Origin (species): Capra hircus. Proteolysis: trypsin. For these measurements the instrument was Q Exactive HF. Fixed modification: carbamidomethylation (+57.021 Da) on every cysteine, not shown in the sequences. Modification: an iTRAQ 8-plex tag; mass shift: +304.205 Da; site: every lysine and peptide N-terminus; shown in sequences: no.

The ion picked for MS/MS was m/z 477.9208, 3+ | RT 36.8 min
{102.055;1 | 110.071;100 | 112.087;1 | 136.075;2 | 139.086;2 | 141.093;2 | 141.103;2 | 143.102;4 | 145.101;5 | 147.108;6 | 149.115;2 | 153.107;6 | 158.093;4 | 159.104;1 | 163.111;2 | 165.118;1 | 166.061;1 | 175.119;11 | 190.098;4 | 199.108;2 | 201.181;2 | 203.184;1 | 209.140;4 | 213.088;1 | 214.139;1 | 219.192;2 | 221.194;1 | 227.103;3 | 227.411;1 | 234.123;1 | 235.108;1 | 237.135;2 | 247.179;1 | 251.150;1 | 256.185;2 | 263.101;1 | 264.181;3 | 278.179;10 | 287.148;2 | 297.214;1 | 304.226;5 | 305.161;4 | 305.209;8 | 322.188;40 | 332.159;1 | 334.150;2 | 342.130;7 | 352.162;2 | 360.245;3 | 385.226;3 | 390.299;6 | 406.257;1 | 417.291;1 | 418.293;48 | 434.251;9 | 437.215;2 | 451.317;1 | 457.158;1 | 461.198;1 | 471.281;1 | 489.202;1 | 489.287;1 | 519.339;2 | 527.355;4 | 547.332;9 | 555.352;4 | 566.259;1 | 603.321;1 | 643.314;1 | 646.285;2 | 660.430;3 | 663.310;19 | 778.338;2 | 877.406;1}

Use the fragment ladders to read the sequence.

The precursor has m/z 477.9208 and charge 3+, which gives a neutral mass of 1430.741 Da.

Stepping through the y ions from the C-terminus, beginning from water plus a proton (19.018):
y1 175.119: +156.101 = R
y2 322.188: +147.069 = F
y3 437.215: +115.027 = possibly D
y4 566.259: +129.044 = E
y5 663.310: +97.051 = P
y6 778.338: +115.028 = D
y7 877.406: +99.068 = V
Beyond the last y ion, up to the whole peptide (MH+): 554.34 = a gap (could be H + L/I, after taking off the terminal +304.21, in either order)

The b ions, taken from the N-terminus, build up from a proton (1.007):
b1 418.293: +417.286 = L/I with the terminal +304.21
b2 555.352: +137.059 = H

These singly charged ions give only part of the sequence: LHVDPE[gap 115.027]FR. L is written for L/I.

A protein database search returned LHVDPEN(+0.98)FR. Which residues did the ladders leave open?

The gap of 115.027 is N(+0.98), calculated 115.027.
Total: 1430.746 Da calculated, 1430.741 Da from the precursor.

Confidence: 99%
Peak assignments:
  110.071 Imm-H
  418.293 b1
  322.188 y2
  663.310 y5
  175.119 y1
  278.179 b2 2+
  342.130 DPE internal
  390.299 a1
  209.140 HV-CO internal
  158.093 y1-NH3
  555.352 b2
  305.161 y2-NH3
  527.355 a2
  227.103 PE internal
  385.226 b4 2+
  437.215 y3
  199.108 PE-CO internal
  778.338 y6
  352.162 HVD internal
  646.285 y5-NH3
  237.135 HV internal
  102.055 Imm-E
  457.158 DPEN(+0.98) internal
  489.202 PEN(+0.98)F internal
  112.087 Imm-R-NH3
  566.259 y4
  213.088 DP internal
  235.108 N(+0.98)F-CO internal
  332.159 y5 2+
  263.101 N(+0.98)F internal
  877.406 y7